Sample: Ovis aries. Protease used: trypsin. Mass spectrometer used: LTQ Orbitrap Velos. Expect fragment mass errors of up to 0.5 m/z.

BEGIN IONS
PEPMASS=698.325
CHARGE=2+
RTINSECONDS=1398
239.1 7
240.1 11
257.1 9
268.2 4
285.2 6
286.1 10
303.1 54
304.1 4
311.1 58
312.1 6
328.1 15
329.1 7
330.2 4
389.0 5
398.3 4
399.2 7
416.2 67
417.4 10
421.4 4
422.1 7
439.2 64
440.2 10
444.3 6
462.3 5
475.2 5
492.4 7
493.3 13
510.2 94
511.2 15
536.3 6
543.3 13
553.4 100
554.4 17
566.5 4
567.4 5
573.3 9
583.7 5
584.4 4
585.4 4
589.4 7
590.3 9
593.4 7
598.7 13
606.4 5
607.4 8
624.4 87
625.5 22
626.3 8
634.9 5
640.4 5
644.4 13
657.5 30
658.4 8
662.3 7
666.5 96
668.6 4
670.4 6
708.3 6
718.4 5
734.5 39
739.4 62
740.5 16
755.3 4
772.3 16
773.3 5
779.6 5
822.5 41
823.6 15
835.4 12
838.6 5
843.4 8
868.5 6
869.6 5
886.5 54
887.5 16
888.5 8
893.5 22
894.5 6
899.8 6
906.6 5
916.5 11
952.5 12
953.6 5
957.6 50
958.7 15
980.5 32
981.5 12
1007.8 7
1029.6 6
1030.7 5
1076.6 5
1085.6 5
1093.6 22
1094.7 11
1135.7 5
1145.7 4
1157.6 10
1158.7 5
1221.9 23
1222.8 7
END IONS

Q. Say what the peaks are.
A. y2 (303.1) | y3 (416.2) | y4 (553.4) | y5 (624.4) | y6 (739.4) | y7 (886.5) | y8 (957.6) | y9 (1085.6) | y9++ (543.3) | b3 (311.1) | b4 (439.2) | b5 (510.2) | b6 (657.5) | b7 (772.3) | b8 (843.4) | b9 (980.5) | b10 (1093.6) | y2-H2O (285.2) | y3-H2O (398.3) | y4-NH3 (536.3) | y5-H2O (606.4) | y7-H2O (868.5) | b4-H2O (421.4) | b4-NH3 (422.1) | b5-H2O (492.4) | b5-NH3 (493.3) | b6-NH3 (640.4) | b7-NH3 (755.3) | b10-NH3 (1076.6) | a9 (952.5) | y10++ or y5-NH3 (607.4) | y3 isotope (417.4) | b4 isotope (440.2) | b5 isotope (511.2) | y4 isotope (554.4) | y5 isotope (625.5) | b6 isotope (658.4) | y6 isotope (740.5) | b7 isotope (773.3) | y7 isotope (887.5) | y8 isotope (958.7) | b9 isotope (981.5) | b10 isotope (1094.7)

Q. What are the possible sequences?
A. [-17.0265]-QAQQAM[+15.9949]DAHLQR (prob. 99%)